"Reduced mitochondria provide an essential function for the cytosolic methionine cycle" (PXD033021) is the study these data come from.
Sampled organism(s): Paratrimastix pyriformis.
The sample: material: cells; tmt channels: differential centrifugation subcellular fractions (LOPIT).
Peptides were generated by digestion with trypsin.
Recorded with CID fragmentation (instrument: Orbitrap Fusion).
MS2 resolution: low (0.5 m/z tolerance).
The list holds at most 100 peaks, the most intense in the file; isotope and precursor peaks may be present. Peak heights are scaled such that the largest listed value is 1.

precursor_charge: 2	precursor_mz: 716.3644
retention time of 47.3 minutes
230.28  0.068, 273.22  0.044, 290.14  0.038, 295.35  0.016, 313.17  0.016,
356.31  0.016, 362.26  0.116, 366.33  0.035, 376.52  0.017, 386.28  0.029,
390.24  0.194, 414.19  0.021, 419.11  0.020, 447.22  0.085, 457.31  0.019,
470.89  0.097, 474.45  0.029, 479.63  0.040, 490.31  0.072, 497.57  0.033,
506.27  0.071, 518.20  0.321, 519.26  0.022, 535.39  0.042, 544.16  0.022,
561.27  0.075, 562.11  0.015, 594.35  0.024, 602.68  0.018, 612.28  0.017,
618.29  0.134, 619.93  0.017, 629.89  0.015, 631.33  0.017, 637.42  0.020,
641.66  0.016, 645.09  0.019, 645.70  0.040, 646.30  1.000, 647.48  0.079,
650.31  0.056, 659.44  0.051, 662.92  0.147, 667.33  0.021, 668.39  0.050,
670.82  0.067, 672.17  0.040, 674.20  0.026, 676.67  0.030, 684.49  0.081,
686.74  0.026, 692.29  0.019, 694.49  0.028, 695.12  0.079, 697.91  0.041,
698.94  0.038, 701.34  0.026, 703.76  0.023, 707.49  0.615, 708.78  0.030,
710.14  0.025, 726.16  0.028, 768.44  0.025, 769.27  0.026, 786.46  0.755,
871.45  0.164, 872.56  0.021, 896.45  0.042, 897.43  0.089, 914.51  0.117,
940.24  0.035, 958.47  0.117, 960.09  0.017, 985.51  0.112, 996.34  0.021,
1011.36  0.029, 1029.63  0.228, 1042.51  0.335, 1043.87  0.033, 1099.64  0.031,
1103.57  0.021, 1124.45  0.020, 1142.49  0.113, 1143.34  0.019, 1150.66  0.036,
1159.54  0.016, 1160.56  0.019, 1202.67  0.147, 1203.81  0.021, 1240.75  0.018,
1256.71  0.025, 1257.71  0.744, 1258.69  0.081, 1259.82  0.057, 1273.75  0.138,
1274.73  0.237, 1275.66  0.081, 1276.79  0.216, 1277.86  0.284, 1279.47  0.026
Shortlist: {"(+229.16)-C(+57.02)GAQPQSAIDR": "confident"}
Theoretical neutral mass: 1430.7139 Da
Precursor mass error: +0.2 ppm
Explained intensity: 64%
Bond coverage: 9 of 10
Protein: Nascent polypeptide-associated complex subunit alpha, muscle-specific form-like (PAPYR_319, A0ABQ8UY79)
Residues: 358-368
Measured neutral mass: 1430.714 Da
Ions assigned:
y2 290.14
y5 561.27
y7 786.46
y8 914.51
y9 985.51
y10 1042.51
b1 390.24
b2 447.22
b3 518.20
b4 646.30
b6 871.45
b7 958.47
b8 1029.63
b9 1142.49
b10 1257.71
y2-17 273.22
y3-17 386.28
y7-18 768.44
y8-18 896.45
y8-17 897.43
a1 362.26
a3 490.31
a4 618.29
prec-18(2+) 707.49
b3 isotope 519.26
y5 isotope 562.11
b4 isotope 647.48
b6 isotope 872.56
b9 isotope 1143.34
b10 isotope 1258.69